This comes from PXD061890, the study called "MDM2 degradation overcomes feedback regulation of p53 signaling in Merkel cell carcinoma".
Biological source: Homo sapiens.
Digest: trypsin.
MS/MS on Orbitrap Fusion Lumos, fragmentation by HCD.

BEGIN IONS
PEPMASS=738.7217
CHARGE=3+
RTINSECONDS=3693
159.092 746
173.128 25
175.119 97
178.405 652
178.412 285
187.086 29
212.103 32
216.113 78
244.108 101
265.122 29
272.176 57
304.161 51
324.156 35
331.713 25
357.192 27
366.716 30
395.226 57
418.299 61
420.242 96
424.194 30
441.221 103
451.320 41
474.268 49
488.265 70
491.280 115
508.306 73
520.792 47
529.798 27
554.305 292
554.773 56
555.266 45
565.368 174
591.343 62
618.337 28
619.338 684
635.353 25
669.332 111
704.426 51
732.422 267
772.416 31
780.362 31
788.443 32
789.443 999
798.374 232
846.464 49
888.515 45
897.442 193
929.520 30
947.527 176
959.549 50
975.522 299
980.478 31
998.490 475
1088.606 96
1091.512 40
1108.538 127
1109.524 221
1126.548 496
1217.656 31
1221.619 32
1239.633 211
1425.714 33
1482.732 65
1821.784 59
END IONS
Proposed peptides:
* (tmtpro)-DAQIGWIQTVEDLHER, 99%
Mods: a TMTpro tag on the N-terminus | Elemental formula: C91[13C]7H153N25[15N]2O31 | Calculated mass: 2213.1401 Da | Precursor error: +1.4 ppm | Matched intensity: 76% | Protein: Rab3 GTPase-activating protein non-catalytic subunit (RAB3GAP2, Q9H2M9) | Location: 427-442 | Organism: Homo sapiens
Labelled peaks: {"imm W": 159.09, "y1": 175.12, "internal-GW-CO": 216.11, "internal-GW": 244.11, "y2": 304.16, "internal-IGW": 357.19, "b1": 420.24, "y3-NH3": 424.19, "y3": 441.22, "b2": 491.28, "y4": 554.31, "y9-H2O 2+": 554.77, "y9-NH3 2+": 555.27, "a3": 591.34, "b3": 619.34, "y5": 669.33, "a4": 704.43, "b4": 732.42, "b5-NH3": 772.42, "y6-H2O": 780.36, "b5": 789.44, "y6": 798.37, "y7": 897.44, "a6": 947.53, "b6": 975.52, "y8-H2O": 980.48, "y8": 998.49, "b7": 1088.61, "y9-H2O": 1108.54, "y9-NH3": 1109.52, "y9": 1126.55, "y10-H2O": 1221.62, "y10": 1239.63, "y11": 1425.71, "y12": 1482.73}